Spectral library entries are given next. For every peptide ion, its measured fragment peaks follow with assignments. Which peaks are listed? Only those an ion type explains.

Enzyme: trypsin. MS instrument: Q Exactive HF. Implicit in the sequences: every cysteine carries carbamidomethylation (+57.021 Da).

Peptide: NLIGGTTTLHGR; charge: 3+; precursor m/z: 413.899
110.072 284 imm(H)
175.119 236 y1
200.139 999 a2
228.135 356 b2
232.141 396 y2
369.200 420 y3
482.282 294 y4
583.334 532 y5
684.383 320 y6
Probability correct: 0.99

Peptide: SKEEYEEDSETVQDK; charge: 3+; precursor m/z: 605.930
129.102 999 y1-H2O
136.076 506 imm(Y)
216.136 284 b2
262.138 277 y2
372.185 410 y3-H2O
373.170 500 y3-NH3
390.197 505 y3
489.264 378 y4
637.286 219 b5
806.389 211 y7
Probability correct: 0.90

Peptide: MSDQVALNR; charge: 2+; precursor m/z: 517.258
175.119 408 y1
191.084 214 a2
219.079 245 b2
244.091 172 internal DQ
272.135 145 y2-NH3
316.093 190 b3-H2O
331.123 150 internal SDQ
402.246 168 y3
473.283 999 y4
572.351 533 y5
683.384 183 y6-NH3
700.407 315 y6
815.436 448 y7
902.465 445 y8
Probability correct: 0.99

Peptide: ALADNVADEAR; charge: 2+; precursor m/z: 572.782
157.134 999 a2
175.119 408 y1
185.128 605 b2
214.119 170 internal NV
245.076 247 internal DE
246.156 443 y2
375.198 513 y3
490.225 245 y4
561.262 619 y5
660.327 415 y6
774.372 293 y7
889.398 412 y8
960.434 366 y9
Probability correct: 0.99

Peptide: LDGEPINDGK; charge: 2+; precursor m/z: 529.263
129.102 632 y1-H2O
183.149 193 internal PI-CO
201.123 510 a2
204.134 304 y2
211.143 196 internal PI
229.118 475 b2
286.141 215 b3
319.162 247 y3
433.205 475 y4
440.211 305 internal PIND
643.341 999 y6
829.398 405 y8
Probability correct: 0.99

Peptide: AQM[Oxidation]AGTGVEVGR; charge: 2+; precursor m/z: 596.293
175.120 472 y1
183.077 488 b2-NH3
200.103 959 b2
331.207 251 y3
460.246 233 y4
616.344 706 y6
717.376 305 y7
774.409 999 y8
845.457 944 y9
992.501 365 y10
Probability correct: 0.99